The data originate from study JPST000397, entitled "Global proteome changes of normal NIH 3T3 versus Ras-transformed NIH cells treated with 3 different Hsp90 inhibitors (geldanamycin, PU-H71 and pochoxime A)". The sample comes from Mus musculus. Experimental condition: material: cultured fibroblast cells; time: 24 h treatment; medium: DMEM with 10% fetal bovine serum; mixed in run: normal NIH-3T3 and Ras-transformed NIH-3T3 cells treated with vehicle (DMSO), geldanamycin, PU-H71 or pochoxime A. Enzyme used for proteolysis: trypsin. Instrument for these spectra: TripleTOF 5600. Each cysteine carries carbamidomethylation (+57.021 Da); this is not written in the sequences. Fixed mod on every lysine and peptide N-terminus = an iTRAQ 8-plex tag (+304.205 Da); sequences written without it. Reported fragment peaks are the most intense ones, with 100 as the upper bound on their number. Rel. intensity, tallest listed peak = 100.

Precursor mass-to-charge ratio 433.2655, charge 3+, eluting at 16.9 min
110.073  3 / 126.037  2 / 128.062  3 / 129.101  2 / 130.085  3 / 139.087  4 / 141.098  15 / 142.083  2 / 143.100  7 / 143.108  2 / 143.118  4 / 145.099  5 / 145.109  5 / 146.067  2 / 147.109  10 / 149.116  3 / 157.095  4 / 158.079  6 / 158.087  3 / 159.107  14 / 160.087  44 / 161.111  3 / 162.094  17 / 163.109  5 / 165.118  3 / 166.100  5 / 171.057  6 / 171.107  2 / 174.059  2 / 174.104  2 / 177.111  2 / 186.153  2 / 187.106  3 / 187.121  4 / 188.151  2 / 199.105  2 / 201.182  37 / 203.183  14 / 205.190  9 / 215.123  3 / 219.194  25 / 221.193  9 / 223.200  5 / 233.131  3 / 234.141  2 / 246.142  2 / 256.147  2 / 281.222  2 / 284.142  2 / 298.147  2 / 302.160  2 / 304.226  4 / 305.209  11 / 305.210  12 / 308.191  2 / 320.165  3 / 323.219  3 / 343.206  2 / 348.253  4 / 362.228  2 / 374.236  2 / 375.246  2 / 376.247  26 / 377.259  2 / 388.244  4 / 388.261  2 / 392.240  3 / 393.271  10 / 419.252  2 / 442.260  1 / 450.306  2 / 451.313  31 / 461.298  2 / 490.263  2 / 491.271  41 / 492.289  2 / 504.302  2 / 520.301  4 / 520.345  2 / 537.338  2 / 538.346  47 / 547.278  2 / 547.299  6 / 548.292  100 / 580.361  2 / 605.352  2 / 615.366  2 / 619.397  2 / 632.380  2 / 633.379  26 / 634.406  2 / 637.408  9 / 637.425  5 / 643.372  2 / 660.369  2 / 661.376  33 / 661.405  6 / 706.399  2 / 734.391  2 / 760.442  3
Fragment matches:
- 451.313: y1
- 538.346: y2
- 637.408: y3
- 376.247: b1
- 491.271: b2
- 548.292: b3
- 661.376: b4
- 760.442: b5
- 619.397: y3-18
- 643.372: b4-18
- 348.253: a1
- 520.301: a3
- 633.379: a4
- 305.210: tag ion
Leading candidate: ADGIVSK (firm)
Mods: only the fixed ones
Chemical formula: C43[13C]14H100N14[15N]2O17
Theoretical neutral mass: 1296.7863 Da
Precursor mass error: -8.9 ppm
Share of listed intensity explained: 45%
Backbone bonds with an ion: 6 of 6
Observed mass: 1296.775 Da